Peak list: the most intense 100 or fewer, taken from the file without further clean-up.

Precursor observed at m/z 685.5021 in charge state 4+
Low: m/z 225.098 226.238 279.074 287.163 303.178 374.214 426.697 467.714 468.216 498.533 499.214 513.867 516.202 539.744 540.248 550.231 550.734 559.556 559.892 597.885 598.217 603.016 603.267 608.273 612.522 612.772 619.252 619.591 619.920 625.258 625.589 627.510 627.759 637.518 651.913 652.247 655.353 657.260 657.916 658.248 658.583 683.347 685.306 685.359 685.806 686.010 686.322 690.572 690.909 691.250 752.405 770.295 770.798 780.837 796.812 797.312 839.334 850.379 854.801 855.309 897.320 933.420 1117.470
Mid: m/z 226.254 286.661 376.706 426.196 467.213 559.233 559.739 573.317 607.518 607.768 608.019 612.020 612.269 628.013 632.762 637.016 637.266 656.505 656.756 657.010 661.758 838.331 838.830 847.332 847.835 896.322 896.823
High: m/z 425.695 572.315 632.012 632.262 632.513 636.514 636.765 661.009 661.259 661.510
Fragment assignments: 303.178 -> y(3), 374.214 -> y(4), 572.315 -> y(6), 286.661 -> y(6)++, 850.379 -> y(8), 425.695 -> y(8)++, 516.202 -> y(9)++, 225.098 -> b(2), 499.214 -> b(4), 656.756 -> b(11)++, 854.801 -> b(15)++, 655.353 -> y(7)-H3PO4, 752.405 -> y(8)-H3PO4, 376.706 -> y(8)-H3PO4++, 933.420 -> y(9)-H3PO4, 467.213 -> y(9)-H3PO4++, 1117.470 -> b(10)-H3PO4, 559.233 -> b(10)-H3PO4++, 607.768 -> b(11)-H3PO4++, 770.295 -> b(14)-H3PO4++, 896.322 -> b(16)-H3PO4++, 661.009 -> precursor-H3PO4++++, 287.163 -> y(6)++ 13C, 426.196 -> y(8)++ 13C, 426.697 -> y(8)++ 13C2, 467.714 -> y(9)-H3PO4++ 13C, 468.216 -> y(9)-H3PO4++ 13C2, 559.739 -> b(10)-H3PO4++ 13C, 573.317 -> y(6) 13C, 608.273 -> b(11)-H3PO4++ 13C, 657.260 -> b(11)++ 13C, 661.259 -> precursor-H3PO4++++ 13C, 661.510 -> precursor-H3PO4++++ 13C2, 661.758 -> precursor-H3PO4++++ 13C3, 770.798 -> b(14)-H3PO4++ 13C, 855.309 -> b(15)++ 13C, 896.823 -> b(16)-H3PO4++ 13C, 897.320 -> b(16)-H3PO4++ 13C2
Peptide candidates:
- HSHHHHSS[+79.9663]STPS[+79.9663]SAAT[+79.9663]PT[+79.9663]PTAGAR	0.25
- HSHHHHSSS[+79.9663]TPS[+79.9663]SAAT[+79.9663]PT[+79.9663]PTAGAR	0.25
- HSHHHHSSS[+79.9663]TPSS[+79.9663]AAT[+79.9663]PT[+79.9663]PTAGAR	0.25
- HSHHHHSSST[+79.9663]PS[+79.9663]SAAT[+79.9663]PT[+79.9663]PTAGAR	0.20
Same sequence; the site is what is uncertain.

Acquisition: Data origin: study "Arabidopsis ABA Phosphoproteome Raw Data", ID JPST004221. The biological material was derived from Arabidopsis thaliana. Phosphopeptides enriched by HAMMOC (hydroxy acid-modified metal oxide chromatography); label-free quantification by data-dependent acquisition on a Q Exactive. Sample details: strain: Col-0; genotype: wild type; material: shoot; treatment: abscisic acid (ABA); dose: 50 µM; time: 90 min; extract: phosphopeptide enrichment (HAMMOC). Peptides were produced with trypsin as the protease. Instrument: Q Exactive, HCD.